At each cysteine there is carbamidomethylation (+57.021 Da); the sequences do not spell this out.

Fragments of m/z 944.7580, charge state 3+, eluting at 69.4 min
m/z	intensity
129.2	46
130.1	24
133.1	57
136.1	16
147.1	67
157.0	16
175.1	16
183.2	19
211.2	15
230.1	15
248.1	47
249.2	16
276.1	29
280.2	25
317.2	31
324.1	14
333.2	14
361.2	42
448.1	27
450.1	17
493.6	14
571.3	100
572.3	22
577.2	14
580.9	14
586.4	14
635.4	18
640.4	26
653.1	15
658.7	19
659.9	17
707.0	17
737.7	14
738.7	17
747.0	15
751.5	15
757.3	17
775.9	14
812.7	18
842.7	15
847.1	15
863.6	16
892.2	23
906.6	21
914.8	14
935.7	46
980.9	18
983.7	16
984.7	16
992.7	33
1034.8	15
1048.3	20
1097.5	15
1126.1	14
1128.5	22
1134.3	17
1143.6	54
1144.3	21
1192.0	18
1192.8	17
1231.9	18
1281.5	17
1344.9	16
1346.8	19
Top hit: SSCDGDENSTTGERLENNKS(+79.97)PILTK
Estimated confidence: 0.80
Could also be: SSCDGDENST(+79.97)TGERLENNKSPILTK, probability 0.05; SSCDGDENSTT(+79.97)GERLENNKSPILTK, probability 0.05
Assignments for the first candidate:
y(1): 147.1
y(2): 248.1
y(3): 361.2
y(5): 571.3
y(12)++: 747.0
y(21)++: 1192.0
b(2): 175.1
b(4): 450.1
b(18)++: 983.7
b(19)++: 1048.3
y(1)-H2O: 129.2
y(2)-H2O: 230.1
y(6)-H3PO4: 640.4
y(16)-H3PO4++: 892.2
y(17)-H3PO4++: 935.7
y(18)-H3PO4++: 992.7
b(2)-H2O: 157.0
b(3)-H2O: 317.2
b(8)-H2O: 847.1
y(5) isotope: 572.3

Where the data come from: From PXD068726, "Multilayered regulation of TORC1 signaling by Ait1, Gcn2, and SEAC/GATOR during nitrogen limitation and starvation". The biological source of the sample is Saccharomyces cerevisiae. Proteins were proteolysed with trypsin. The instrument used was Orbitrap Fusion Lumos. Fragments were measured at unit resolution, so match them within 0.5 m/z.